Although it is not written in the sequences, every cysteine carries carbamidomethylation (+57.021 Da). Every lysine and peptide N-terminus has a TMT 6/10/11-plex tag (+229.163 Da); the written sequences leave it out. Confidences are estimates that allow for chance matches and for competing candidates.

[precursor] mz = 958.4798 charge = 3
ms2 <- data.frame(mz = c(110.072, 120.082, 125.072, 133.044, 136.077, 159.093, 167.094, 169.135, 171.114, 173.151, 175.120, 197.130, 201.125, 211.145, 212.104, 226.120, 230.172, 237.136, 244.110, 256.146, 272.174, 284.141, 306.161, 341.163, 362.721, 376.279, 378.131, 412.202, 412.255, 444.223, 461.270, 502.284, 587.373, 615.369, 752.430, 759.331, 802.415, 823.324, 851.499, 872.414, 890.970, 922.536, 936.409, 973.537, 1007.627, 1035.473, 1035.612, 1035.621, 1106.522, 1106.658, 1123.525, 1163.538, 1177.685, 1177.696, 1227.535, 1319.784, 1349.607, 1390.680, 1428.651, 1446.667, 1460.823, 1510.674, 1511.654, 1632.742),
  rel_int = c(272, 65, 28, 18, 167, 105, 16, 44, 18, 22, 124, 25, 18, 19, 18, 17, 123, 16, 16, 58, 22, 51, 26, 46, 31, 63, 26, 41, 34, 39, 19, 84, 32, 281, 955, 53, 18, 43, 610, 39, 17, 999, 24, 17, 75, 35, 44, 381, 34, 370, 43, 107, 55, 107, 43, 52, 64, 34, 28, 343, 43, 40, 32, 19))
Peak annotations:
110.072,imm. H
136.077,imm. Y
159.093,imm. W
171.114,internal VA
175.120,y1
230.172,tag ion
237.136,internal HV
244.110,internal WG
256.146,internal WP-CO
284.141,internal WP
341.163,internal PWG
412.202,internal PWGA
444.223,y4-CH4SO
502.284,b3
587.373,a4
615.369,b4
752.430,b5
759.331,y7-CH4SO
823.324,y7
851.499,b6
872.414,y8-CH4SO
922.536,b7
936.409,y8
1007.627,a8
1035.473,y9-CH4SO
1035.612,b8
1106.522,y10-CH4SO
1106.658,b9
1163.538,y11-CH4SO
1177.685,b10
1227.535,y11
1446.667,y13-CH4SO
1460.823,b12
1510.674,y13
1632.742,y14-CH4SO
First choice: GNTIHVAIAAWPWGAYLGEEGM[Oxidation]ER
Match probability: 0.99
Modifications: oxidation on M22
Chemical formula: C127[13C]4H194N33[15N]O37S
Calculated monoisotopic mass: 2872.4169 Da
Mass error: +0.2 ppm
Backbone bonds with an ion: 14 of 23
Organism: Cupriavidus necator
Precursor neutral mass: 2872.418 Da

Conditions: Organism of origin: Cupriavidus necator H16. Sample conditions: strain: H16; material: cells. Cleavage enzyme: trypsin. Spectra were acquired on Q Exactive. Fragment peaks have been charge-reduced to 1+ wherever their charge could be determined.